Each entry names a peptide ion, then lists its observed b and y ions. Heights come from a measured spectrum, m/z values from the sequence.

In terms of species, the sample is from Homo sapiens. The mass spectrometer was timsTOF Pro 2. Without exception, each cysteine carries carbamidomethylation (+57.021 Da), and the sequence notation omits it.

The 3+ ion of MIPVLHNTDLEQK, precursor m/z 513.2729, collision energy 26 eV
245.13 12 b(2)
275.17 9 y(2)
367.19 9 y(6)^2
404.21 6 y(3)
424.21 8 y(7)^2
492.74 15 y(8)^2
511.26 12 b(9)^2
517.30 3 y(4)
549.28 12 y(9)^2
554.34 8 b(5)
598.82 8 y(10)^2
632.32 11 b(11)^2
632.33 8 y(5)
647.34 100 y(11)^2
703.89 13 y(12)^2
733.37 7 y(6)
847.42 7 y(7)
984.47 5 y(8)
1097.56 6 y(9)
1196.63 4 y(10)

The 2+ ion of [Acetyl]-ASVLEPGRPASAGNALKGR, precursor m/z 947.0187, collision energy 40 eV
360.24 65 y(3)
473.32 34 y(4)
542.28 43 b(5)
786.46 45 y(8)
873.49 33 y(9)
944.53 100 y(10)
949.51 79 b(9)
1020.55 67 b(10)
1107.58 62 b(11)
1420.72 33 b(15)

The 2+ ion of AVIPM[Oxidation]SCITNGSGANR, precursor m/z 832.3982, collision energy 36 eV
528.29 89 b(5)
561.27 35 y(6)
775.35 39 b(7)
776.36 66 y(8)
1049.48 86 y(10)
1136.51 100 y(11)

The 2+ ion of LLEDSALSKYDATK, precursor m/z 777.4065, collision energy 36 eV
319.20 88 y(3)
356.22 100 b(3)
471.24 25 b(4)
597.29 86 y(5)
629.31 15 b(6)
725.38 45 y(6)
742.40 33 b(7)
812.41 61 y(7)
829.43 65 b(8)
925.50 53 y(8)
957.53 51 b(9)
1083.57 51 y(10)
1120.59 48 b(10)
1198.59 50 y(11)
1306.65 26 b(12)
1327.64 12 y(12)
1407.70 58 b(13)

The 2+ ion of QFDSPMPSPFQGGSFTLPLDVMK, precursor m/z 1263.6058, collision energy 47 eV
377.22 31 y(3)
575.25 81 b(5)
702.39 100 y(6)
706.29 75 b(6)
1063.59 42 y(9)
1207.64 17 y(11)
1264.66 14 y(12)

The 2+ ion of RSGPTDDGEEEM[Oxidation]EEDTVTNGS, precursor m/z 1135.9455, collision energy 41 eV
378.16 100 y(4)
614.29 30 b(6)
693.30 81 y(7)
729.32 67 b(7)
786.34 66 b(8)
822.35 60 y(8)
1578.59 14 b(14)

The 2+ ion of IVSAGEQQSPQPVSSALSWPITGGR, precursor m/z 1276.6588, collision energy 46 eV
289.16 39 y(3)
390.21 100 y(4)
557.29 48 b(6)
600.35 81 y(6)
685.35 26 b(7)
786.43 33 y(7)
813.41 32 b(8)
873.46 30 y(8)
900.44 38 b(9)
986.54 24 y(9)
997.49 7 b(10)
1057.58 30 y(10)
1125.55 29 b(11)
1144.61 32 y(11)
1231.64 42 y(12)
1321.67 30 b(13)
1408.71 15 b(14)
1652.88 28 y(16)

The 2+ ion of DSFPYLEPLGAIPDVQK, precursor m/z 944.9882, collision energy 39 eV
275.17 32 y(2)
350.13 26 b(3)
447.19 30 b(4)
586.32 100 y(5)
610.25 42 b(5)
699.40 26 y(6)
723.33 30 b(6)
770.44 17 y(7)
827.46 33 y(8)
852.38 15 b(7)
940.55 30 y(9)
1037.60 71 y(10)
1062.51 25 b(9)
1119.54 13 b(10)
1166.64 32 y(11)
1190.57 14 b(11)
1279.73 25 y(12)
1303.66 13 b(12)
1539.84 8 y(14)

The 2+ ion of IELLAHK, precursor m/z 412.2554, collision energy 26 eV
243.13 16 b(2)
284.17 11 y(2)
355.21 33 y(3)
356.22 35 b(3)
468.29 41 y(4)
469.30 26 b(4)
540.34 11 b(5)
581.38 100 y(5)
710.42 99 y(6)

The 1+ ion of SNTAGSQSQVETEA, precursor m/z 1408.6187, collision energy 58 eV
431.19 53 b(5)
449.19 42 y(4)
518.22 9 b(6)
548.26 51 y(5)
646.28 36 b(7)
676.31 85 y(6)
733.31 47 b(8)
763.35 100 y(7)
861.37 62 b(9)
891.41 48 y(8)
960.44 71 b(10)
978.44 51 y(9)
1035.46 29 y(10)
1089.48 79 b(11)
1106.50 47 y(11)
1190.53 46 b(12)
1207.54 46 y(12)
1319.57 57 b(13)
1321.59 20 y(13)